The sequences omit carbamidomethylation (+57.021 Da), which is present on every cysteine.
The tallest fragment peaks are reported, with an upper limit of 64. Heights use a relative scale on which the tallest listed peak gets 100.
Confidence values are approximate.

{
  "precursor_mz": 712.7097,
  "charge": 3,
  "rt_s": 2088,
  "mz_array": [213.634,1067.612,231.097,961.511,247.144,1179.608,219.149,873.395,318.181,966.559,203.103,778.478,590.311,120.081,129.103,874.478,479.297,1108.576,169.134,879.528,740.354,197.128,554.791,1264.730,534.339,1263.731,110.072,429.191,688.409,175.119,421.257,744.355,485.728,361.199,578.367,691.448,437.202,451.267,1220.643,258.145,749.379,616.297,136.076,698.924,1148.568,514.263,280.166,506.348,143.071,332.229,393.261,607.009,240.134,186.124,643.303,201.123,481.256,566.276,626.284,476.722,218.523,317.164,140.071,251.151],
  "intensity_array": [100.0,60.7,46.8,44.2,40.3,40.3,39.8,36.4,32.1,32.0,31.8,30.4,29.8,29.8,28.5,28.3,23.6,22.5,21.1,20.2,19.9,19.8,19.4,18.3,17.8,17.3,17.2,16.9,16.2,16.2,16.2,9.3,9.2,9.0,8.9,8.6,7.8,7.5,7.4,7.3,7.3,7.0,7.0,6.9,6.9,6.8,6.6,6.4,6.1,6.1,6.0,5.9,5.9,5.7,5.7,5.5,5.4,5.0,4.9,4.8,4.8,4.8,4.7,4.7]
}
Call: TEEKQQEPVTSTSLVFGKK [99%]
Elemental formula: C93H154N24O33; Theoretical neutral mass: 2135.1110 Da; Error: -1.8 ppm; Matched intensity: 39%; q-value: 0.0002; Source protein: Nuclear pore complex protein Nup153 (NUP153, P49790); Location: 1103-1121; Species: Homo sapiens; Measured neutral mass: 2135.107 Da
Marked peaks: imm F 120.081, y1-H2O 129.103, a2 203.103, b2 231.097, y3 332.229, b7(2+) 437.202, b8-H2O(2+) 476.722, y4 479.297, b8(2+) 485.728, int(EKQQ) 514.263, y5 578.367, b5 616.297, y6 691.448, b6 744.355, y7 778.478, b7 873.395, y8 879.528, y9 966.559, y10 1067.612, y12 1263.731, y12 13C 1264.730

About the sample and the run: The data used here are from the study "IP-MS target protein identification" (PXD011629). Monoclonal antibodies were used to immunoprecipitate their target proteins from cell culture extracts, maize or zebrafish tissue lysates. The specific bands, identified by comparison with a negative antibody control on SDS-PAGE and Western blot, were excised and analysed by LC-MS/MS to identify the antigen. Experimental condition: material: SDS-PAGE gel band of immunoprecipitate; treatment: immunoprecipitation with monoclonal antibody; extract: antibody pull-down, in-gel digest. Cleavage enzyme: trypsin. Note that fragmentation was by HCD.